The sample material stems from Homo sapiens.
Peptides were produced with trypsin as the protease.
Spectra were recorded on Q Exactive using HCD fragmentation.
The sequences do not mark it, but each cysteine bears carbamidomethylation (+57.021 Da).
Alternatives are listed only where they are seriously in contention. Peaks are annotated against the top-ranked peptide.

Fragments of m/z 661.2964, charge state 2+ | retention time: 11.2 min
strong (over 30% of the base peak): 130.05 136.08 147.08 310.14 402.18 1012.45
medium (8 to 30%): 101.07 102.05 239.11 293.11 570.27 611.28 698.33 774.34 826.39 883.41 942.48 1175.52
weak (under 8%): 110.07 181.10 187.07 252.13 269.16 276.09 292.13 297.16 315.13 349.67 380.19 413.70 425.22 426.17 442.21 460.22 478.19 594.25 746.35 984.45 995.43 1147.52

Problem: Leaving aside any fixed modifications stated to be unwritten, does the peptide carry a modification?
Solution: No modification to report.

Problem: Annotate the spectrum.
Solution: 147.08 -> y1 +Q, 310.14 -> y2 +Y, 239.11 -> b2 +TH, 402.18 -> b3 +Y, 570.27 -> b5 +PA, 698.33 -> b6 +Q, 349.67 -> b6++, 826.39 -> b7 +Q, 413.70 -> b7++, 883.41 -> b8 +G, 442.21 -> b8++, 1012.45 -> b9 +E, 1175.52 -> b10 +Y, 130.05 -> y1-NH3, 292.13 -> y2-H2O, 293.11 -> y2-NH3, 478.19 -> y4-H2O, 995.43 -> b9-NH3, 984.45 -> a9, 1147.52 -> a10, 187.07 -> int(GE), 297.16 -> int(PAQ), 315.13 -> int(QGE), 460.22 -> int(YPAQ), 611.28 -> int(PAQQGE), 101.07 -> Q immonium, 102.05 -> E immonium, 110.07 -> H immonium, 136.08 -> Y immonium

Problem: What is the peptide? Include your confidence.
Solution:
* THYPAQQGEYQ, 99%

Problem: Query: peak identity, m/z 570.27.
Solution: The peak at m/z 570.27 is b5: the first 5 residues (THYPA), charge 1+.

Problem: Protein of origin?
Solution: BAG family molecular chaperone regulator 3 (BAG3, O95817), residues 231 to 241.

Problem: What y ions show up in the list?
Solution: y1 and y2.

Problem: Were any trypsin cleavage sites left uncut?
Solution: None.